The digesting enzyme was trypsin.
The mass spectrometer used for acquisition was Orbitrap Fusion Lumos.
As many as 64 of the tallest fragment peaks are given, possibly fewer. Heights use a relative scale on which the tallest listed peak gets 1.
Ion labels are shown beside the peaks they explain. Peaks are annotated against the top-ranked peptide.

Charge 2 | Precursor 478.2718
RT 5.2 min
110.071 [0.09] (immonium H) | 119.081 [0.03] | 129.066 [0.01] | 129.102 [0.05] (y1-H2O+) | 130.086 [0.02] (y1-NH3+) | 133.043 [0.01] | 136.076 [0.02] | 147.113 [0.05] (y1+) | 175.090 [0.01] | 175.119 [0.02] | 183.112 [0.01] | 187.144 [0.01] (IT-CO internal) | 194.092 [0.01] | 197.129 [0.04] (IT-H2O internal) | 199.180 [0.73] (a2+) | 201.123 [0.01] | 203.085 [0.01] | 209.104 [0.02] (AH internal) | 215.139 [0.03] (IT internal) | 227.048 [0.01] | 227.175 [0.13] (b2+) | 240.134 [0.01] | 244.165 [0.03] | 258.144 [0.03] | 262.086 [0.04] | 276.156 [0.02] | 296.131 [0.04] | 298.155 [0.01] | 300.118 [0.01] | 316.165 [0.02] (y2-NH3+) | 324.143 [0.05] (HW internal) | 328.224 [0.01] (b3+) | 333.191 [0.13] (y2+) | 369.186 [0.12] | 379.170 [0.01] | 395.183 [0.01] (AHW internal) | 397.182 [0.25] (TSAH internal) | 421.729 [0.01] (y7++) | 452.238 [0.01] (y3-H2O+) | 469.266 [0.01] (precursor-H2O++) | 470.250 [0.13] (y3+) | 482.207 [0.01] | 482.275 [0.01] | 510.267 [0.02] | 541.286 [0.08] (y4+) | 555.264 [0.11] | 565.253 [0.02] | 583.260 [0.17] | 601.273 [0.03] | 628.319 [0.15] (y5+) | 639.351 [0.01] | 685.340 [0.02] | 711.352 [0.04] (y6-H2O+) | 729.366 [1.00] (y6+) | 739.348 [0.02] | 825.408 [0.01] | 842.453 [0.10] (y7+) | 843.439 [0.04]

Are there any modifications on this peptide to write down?
Negative.

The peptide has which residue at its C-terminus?
K, lysine.

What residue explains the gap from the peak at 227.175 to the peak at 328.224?
A gap of 101.049 fits threonine (T), residue mass 101.048.

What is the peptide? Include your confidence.
* LITSAHWK (confidence 99%)

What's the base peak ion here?
For m/z 729.366, the assignment is y6+: the last 6 residues (TSAHWK), charge 1+.